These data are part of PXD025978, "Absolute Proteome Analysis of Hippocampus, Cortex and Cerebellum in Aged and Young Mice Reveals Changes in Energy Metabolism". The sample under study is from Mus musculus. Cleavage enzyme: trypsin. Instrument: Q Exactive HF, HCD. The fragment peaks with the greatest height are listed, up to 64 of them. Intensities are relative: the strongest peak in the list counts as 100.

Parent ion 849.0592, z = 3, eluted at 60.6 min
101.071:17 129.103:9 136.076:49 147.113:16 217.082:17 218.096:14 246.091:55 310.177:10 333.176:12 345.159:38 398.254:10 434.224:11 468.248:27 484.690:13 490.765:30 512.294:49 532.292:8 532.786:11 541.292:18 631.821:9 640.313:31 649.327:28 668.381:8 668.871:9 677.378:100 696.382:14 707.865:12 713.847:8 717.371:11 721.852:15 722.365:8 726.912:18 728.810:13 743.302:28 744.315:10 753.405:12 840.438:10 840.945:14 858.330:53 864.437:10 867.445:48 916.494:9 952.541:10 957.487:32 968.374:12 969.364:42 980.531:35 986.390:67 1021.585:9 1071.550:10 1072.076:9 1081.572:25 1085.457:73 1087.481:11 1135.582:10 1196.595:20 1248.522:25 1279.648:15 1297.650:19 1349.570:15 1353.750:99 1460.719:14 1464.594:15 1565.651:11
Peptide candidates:
- ARVANPSGNLTDTYVQDCGDGTYK (confidence 99%)
Theoretical neutral mass: 2544.1551 Da; Precursor mass error: +0.3 ppm; Matched intensity: 63%; Cleavages seen: 16 of 23; Source protein: Filamin-A (Flna, Q8BTM8); Species: Mus musculus; Observed mass: 2544.156 Da
Interpreted peaks: 101.071 is imm(Q) | 129.103 is y1-H2O | 136.076 is imm(Y) | 147.113 is y1 | 217.082 is internal-TD | 310.177 is y2 | 398.254 is b4 | 434.224 is b9++ | 468.248 is y4 | 484.690 is y9-H2O++ | 490.765 is b10++ | 512.294 is b5 | 532.292 is b11-H2O++ | 532.786 is b11-NH3++ | 541.292 is b11++ | 640.313 is b13-H2O++ | 649.327 is b13++ | 668.381 is a7 | 696.382 is b7 | 721.852 is b14-H2O++ | 743.302 is y7 | 753.405 is b8 | 858.330 is y8 | 867.445 is b9 | 968.374 is y9-H2O | 969.364 is y9-NH3 | 980.531 is b10 | 986.390 is y9 | 1081.572 is b11 | 1085.457 is y10 | 1196.595 is b12 | 1248.522 is y11 | 1279.648 is b13-H2O | 1297.650 is b13 | 1349.570 is y12 | 1460.719 is b14 | 1464.594 is y13 | 1565.651 is y14